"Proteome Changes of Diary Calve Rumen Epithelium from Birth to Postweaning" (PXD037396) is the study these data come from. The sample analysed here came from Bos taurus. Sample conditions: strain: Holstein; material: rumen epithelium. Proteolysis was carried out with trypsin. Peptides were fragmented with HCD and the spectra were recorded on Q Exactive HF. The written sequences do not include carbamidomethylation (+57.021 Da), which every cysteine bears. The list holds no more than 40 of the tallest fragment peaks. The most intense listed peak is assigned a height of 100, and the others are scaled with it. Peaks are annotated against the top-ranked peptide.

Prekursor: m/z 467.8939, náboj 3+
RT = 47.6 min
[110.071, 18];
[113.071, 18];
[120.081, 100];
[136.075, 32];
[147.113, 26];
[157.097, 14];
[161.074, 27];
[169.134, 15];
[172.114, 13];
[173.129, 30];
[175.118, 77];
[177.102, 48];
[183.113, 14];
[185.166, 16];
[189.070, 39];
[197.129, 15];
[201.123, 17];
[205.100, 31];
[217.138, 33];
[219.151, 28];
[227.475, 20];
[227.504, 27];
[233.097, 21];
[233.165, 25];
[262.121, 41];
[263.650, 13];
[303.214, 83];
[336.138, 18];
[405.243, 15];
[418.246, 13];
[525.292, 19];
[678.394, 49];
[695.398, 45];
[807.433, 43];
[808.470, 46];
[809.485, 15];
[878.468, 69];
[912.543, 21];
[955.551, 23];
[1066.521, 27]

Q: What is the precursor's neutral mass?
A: M = (m/z − 1.00728) × 3 = 1400.660 Da.

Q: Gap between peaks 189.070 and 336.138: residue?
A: Observed difference: 147.068. Matching residue: phenylalanine (F). Residue mass: 147.068.

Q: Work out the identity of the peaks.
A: 120.081 = imm F | 161.074 = a2 | 175.118 = y1 | 189.070 = b2 | 262.121 = internal-GFG | 303.214 = y2 | 336.138 = b3 | 418.246 = y3 | 678.394 = y5 | 807.433 = y6 | 878.468 = y7 | 1066.521 = y9

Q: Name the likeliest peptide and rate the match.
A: MGFGMAEFLDKR (confident, 99%)

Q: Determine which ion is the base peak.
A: m/z 120.081 is assigned as imm F, that is, the immonium ion of phenylalanine.

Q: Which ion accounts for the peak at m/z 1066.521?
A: The signal at m/z 1066.521 is annotated y9: the last 9 residues (GMAEFLDKR), charge 1+.

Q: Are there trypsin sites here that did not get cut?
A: 1 missed: after K11.